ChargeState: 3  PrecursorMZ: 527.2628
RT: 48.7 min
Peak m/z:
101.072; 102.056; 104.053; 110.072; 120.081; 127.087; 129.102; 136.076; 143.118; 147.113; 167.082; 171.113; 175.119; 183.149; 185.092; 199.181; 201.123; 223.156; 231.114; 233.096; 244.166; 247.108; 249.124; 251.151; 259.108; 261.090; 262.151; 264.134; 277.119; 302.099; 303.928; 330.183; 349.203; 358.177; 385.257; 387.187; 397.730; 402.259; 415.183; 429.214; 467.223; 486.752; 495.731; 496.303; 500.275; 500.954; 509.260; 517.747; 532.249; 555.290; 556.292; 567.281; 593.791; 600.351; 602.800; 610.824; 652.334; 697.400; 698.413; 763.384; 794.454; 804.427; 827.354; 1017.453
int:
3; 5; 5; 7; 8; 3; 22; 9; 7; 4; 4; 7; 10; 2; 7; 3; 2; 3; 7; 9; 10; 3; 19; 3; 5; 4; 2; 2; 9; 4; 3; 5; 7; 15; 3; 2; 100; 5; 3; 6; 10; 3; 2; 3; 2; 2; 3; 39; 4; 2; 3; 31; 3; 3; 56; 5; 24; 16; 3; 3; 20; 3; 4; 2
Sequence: EFVAVTGTEEDRAR (confidence 0.99)
Modifications: none | Formula: C66H106N20O25 | Intensity explained: 45% | Backbone bonds with an ion: 7 of 13 | Source protein: NSFL1 cofactor p47 (Nsfl1c, Q9CZ44) | Position in protein: 11-24 | Species: Mus musculus | Residues the ladder does not order: E1-F2, G7-D11, R12-A13
Labelled peaks: y1+ +R = 175.119; y3+ +RA = 402.259; y8++ = 467.223; y9++ +T = 517.747; y10++ +V = 567.281; y11++ +A = 602.800; y12++ +V = 652.334; b2+ +EF = 277.119; y9-NH3+ = 1017.453; y11-H2O++ = 593.791; b2-H2O+ = 259.108; b3-H2O+ = 358.177; b4-H2O+ = 429.214; a1+ = 102.056; a2+ = 249.124; int VA-CO = 143.118; int VA = 171.113; int VT = 201.123; immonium F = 120.081
Probable co-eluting peptide: EMPPTNPIR [z=2] - b2+ = 261.090; y3+ = 385.257; y5+ = 600.351; y6+ = 697.400; y7+ = 794.454

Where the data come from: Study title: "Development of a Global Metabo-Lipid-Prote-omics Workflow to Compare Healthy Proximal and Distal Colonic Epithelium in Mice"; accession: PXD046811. The sample originates from Mus musculus. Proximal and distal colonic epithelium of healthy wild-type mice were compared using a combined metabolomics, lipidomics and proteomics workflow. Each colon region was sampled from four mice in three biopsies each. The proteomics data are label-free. Experimental condition: genotype: wild type; health: healthy. Enzyme used for proteolysis: trypsin. The instrument in this experiment was Q Exactive HF-X; ions were fragmented by HCD.